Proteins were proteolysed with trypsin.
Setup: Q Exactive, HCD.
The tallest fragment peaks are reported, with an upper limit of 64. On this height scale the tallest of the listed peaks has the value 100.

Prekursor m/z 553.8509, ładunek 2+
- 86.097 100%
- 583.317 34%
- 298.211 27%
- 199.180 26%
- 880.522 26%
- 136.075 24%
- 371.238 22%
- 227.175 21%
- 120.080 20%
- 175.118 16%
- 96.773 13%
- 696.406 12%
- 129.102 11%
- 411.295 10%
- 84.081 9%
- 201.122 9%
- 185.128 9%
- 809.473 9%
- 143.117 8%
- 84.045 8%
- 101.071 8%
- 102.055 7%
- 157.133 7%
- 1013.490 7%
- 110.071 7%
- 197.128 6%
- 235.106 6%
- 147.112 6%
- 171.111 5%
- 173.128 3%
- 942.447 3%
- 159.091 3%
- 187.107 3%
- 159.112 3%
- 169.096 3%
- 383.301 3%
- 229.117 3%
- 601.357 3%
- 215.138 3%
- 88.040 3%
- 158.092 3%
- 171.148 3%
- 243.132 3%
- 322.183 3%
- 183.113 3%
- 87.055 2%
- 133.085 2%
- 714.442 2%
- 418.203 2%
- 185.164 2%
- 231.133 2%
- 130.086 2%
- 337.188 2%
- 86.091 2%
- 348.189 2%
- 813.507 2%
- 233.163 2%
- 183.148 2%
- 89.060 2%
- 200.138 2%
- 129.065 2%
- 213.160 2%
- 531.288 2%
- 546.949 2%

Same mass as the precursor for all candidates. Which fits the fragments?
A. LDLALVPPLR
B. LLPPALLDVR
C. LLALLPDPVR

Answer: C
Series b and y, matched ions: 2 for A, 3 for B and 9 for C.

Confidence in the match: 99%
Peak identities:
  86.097 imm(L/I)
  88.040 imm(D)
  157.133 int LA-CO
  158.092 y1-NH3+
  175.118 y1+
  185.128 int LA
  197.128 int PV
  199.180 a2+
  227.175 b2+
  298.211 b3+
  371.238 y3+
  383.301 a4+
  411.295 b4+
  583.317 y5+
  696.406 y6+
  809.473 y7+
  880.522 y8+